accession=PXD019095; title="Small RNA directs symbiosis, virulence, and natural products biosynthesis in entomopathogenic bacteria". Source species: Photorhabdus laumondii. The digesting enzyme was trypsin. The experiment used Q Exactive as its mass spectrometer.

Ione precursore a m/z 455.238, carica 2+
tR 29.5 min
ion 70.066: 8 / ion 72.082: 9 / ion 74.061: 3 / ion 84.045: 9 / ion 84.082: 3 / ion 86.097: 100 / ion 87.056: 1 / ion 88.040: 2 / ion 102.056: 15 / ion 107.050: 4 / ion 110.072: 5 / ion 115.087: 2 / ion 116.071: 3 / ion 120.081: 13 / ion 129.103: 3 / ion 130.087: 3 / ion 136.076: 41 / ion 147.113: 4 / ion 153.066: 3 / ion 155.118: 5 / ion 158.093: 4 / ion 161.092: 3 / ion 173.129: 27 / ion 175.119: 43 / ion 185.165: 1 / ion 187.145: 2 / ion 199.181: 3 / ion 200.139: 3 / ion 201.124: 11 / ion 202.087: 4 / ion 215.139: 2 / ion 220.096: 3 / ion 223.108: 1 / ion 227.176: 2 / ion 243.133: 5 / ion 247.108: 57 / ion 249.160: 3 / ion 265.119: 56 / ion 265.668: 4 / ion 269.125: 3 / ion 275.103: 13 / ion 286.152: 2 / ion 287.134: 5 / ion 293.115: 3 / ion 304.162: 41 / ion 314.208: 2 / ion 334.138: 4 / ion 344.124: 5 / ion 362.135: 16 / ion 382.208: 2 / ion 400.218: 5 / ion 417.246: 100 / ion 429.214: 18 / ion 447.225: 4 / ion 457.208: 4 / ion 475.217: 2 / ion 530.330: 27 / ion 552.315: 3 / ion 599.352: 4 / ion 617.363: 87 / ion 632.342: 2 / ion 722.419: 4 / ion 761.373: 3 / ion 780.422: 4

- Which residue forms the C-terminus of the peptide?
  Arginine, R.

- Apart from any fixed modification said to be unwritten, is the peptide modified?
  Negative.

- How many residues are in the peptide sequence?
  7 residues in total.

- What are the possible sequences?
  EYSLLER [0.99]

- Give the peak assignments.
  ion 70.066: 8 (?) / ion 72.082: 9 (?) / ion 74.061: 3 (?) / ion 84.045: 9 (E-H2O immonium) / ion 84.082: 3 (?) / ion 86.097: 100 (L/I immonium) / ion 87.056: 1 (?) / ion 88.040: 2 (?) / ion 102.056: 15 (a1) / ion 107.050: 4 (?) / ion 110.072: 5 (?) / ion 115.087: 2 (?) / ion 116.071: 3 (?) / ion 120.081: 13 (?) / ion 129.103: 3 (?) / ion 130.087: 3 (?) / ion 136.076: 41 (Y immonium) / ion 147.113: 4 (?) / ion 153.066: 3 (?) / ion 155.118: 5 (?) / ion 158.093: 4 (y1-NH3) / ion 161.092: 3 (?) / ion 173.129: 27 (int SL-CO) / ion 175.119: 43 (y1) / ion 185.165: 1 (?) / ion 187.145: 2 (?) / ion 199.181: 3 (int LL-CO) / ion 200.139: 3 (?) / ion 201.124: 11 (int SL) / ion 202.087: 4 (?) / ion 215.139: 2 (int LE-CO) / ion 220.096: 3 (?) / ion 223.108: 1 (?) / ion 227.176: 2 (int LL) / ion 243.133: 5 (int LE) / ion 247.108: 57 (?) / ion 249.160: 3 (?) / ion 265.119: 56 (a2) / ion 265.668: 4 (y4²⁺) / ion 269.125: 3 (?) / ion 275.103: 13 (b2-H2O) / ion 286.152: 2 (y2-H2O) / ion 287.134: 5 (y2-NH3) / ion 293.115: 3 (b2) / ion 304.162: 41 (y2) / ion 314.208: 2 (int SLL) / ion 334.138: 4 (?) / ion 344.124: 5 (?) / ion 362.135: 16 (b3-H2O) / ion 382.208: 2 (y6-NH3²⁺) / ion 400.218: 5 (y3-NH3) / ion 417.246: 100 (y3) / ion 429.214: 18 (?) / ion 447.225: 4 (?) / ion 457.208: 4 (?) / ion 475.217: 2 (b4-H2O) / ion 530.330: 27 (y4) / ion 552.315: 3 (?) / ion 599.352: 4 (y5-H2O) / ion 617.363: 87 (y5) / ion 632.342: 2 (?) / ion 722.419: 4 (?) / ion 761.373: 3 (?) / ion 780.422: 4 (y6)

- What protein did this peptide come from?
  Glutamate dehydrogenase (GPY51_12675, A0A6L9JT33), residues 47 to 53.

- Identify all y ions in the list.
  y1, y2, y3, y4, y5 and y6.

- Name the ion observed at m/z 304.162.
  Ion y2 is the peak at m/z 304.162: the last 2 residues (ER), charge 1+.

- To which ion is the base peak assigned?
  The peak at m/z 417.246 is assigned to y3, which represents the last 3 residues (LER), charge 1+.